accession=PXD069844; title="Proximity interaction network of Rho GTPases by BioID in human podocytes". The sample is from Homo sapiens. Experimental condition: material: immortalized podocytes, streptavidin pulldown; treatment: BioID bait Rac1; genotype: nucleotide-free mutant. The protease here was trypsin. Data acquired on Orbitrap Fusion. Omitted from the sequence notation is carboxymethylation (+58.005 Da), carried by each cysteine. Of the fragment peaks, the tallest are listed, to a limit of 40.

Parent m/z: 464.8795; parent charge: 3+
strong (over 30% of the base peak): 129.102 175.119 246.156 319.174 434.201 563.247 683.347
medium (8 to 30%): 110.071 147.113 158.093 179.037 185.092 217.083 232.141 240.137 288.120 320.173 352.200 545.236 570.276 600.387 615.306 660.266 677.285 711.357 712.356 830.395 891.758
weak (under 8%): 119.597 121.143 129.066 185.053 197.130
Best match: LKDEETNEDSGR (very high, 98%)
Modified residues: none
Chemical formula: C54H89N17O26
Precursor mass error: +0.1 ppm
Share of listed intensity explained: 45%
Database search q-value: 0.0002
Organism: Homo sapiens
Measured neutral mass: 1391.617 Da
Stretches of unproven order: L1-E5
Interpreted peaks: {"319.17": "y(3)", "434.20": "y(4)", "563.25": "y(5)", "175.12": "y(1)", "677.29": "y(6)", "232.14": "y(2)", "545.24": "y(5)-H2O", "660.27": "y(6)-NH3", "158.09": "y(1)-NH3", "615.31": "b(5)", "830.40": "b(7)"}